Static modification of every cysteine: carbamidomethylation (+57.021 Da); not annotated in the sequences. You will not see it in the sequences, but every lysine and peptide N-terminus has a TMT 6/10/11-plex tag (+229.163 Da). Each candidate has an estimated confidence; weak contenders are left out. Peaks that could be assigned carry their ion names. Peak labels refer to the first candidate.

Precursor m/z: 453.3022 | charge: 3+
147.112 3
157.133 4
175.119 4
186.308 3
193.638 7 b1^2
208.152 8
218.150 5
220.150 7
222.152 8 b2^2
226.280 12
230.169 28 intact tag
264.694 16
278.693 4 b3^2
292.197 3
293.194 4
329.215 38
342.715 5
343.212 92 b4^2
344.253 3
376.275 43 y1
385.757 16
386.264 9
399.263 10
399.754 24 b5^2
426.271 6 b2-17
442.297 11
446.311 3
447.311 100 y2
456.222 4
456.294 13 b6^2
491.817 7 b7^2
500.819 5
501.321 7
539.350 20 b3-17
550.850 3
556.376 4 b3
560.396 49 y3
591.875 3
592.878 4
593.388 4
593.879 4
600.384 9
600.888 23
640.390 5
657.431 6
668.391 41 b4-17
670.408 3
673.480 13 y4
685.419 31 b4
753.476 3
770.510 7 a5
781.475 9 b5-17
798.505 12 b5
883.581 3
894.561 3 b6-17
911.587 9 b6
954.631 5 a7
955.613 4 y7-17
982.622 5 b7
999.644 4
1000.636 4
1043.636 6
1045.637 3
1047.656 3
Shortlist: {"RGLEILAK": 0.99}
Molecular formula: C56[13C]8H114N14[15N]2O15; Calculated monoisotopic mass: 1356.8859 Da; Bonds covered: 7 of 7; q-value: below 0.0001; Protein's organism: Homo sapiens; Residues whose order the peaks leave open: none

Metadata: The analysed material came from Homo sapiens. Sample details: strain: SaOS-2; material: osteosarcoma cells; tmt mix: MST4 overexpression and empty vector control, three replicates each. Digestion enzyme: trypsin. Setup: Orbitrap Fusion, HCD.